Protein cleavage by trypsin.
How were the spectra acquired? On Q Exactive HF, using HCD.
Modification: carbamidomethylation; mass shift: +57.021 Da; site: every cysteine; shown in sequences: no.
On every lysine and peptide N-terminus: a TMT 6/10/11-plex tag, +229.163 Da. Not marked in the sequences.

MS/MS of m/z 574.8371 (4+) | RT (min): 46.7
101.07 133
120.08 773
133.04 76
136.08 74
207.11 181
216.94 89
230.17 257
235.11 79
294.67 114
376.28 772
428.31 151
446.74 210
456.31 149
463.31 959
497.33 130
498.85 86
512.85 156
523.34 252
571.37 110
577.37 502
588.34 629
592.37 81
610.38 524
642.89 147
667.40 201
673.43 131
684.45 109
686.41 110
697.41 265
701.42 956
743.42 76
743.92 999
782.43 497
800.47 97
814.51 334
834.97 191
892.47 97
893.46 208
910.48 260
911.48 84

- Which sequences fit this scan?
  - KIPNIEMSDLSFSK, probability 99%

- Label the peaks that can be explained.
  - 376.28: y1
- 463.31: y2
- 610.38: y3
- 697.41: y4
- 456.31: b4(2+)
- 512.85: b5(2+)
- 577.37: b6(2+)
- 642.89: b7(2+)
- 686.41: b8(2+)
- 743.92: b9(2+)
- 800.47: b10(2+)
- 592.37: y3-H2O
- 834.97: b11-H2O(2+)
- 207.11: int SF-CO
- 235.11: int SF
- 120.08: imm(F)
- 230.17: cleaved tag

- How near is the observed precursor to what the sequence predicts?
  With a calculated m/z of 574.8352, the error comes to +3.3 ppm.

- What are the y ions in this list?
  y1, y2, y3 and y4.

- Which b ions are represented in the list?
  b4, b5, b6, b7, b8, b9 and b10.